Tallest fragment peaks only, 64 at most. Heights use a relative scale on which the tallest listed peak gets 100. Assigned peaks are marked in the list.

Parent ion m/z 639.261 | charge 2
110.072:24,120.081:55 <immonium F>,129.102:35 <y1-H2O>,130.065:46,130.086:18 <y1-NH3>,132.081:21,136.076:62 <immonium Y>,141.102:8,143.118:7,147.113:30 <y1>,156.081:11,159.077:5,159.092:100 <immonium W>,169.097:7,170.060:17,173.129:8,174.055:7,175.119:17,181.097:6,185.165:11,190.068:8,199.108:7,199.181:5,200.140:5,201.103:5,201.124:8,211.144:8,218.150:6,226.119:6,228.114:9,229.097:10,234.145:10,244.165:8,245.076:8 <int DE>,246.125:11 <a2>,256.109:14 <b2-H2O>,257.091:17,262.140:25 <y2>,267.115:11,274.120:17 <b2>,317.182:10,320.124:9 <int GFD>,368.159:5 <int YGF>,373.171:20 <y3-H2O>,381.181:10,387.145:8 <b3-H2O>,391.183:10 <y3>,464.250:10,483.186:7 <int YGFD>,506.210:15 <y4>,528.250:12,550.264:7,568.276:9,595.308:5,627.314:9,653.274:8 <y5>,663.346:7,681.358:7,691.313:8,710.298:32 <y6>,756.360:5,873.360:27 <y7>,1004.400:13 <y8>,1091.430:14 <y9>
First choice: WSMYGFDEDK
Confidence: secure, 99%
Next best: none close
Modified residues: none | Molecular formula: C58H76N12O19S | Theoretical neutral mass: 1276.5070 Da | Matched intensity: 56% | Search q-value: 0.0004 | Neutral mass: 1276.507 Da

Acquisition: Species listed for the study: Spodoptera frugiperda and Trichoplusia ni. Recorded for this sample: strain: Sf21; material: cells; extract: tryptic peptides, high pH reversed-phase prefractionated; method: MaxQuant Andromeda peak list, HCD FTMS. Protease for the digest: trypsin. Fragments with a clear isotope pattern were recalculated as singly charged ions.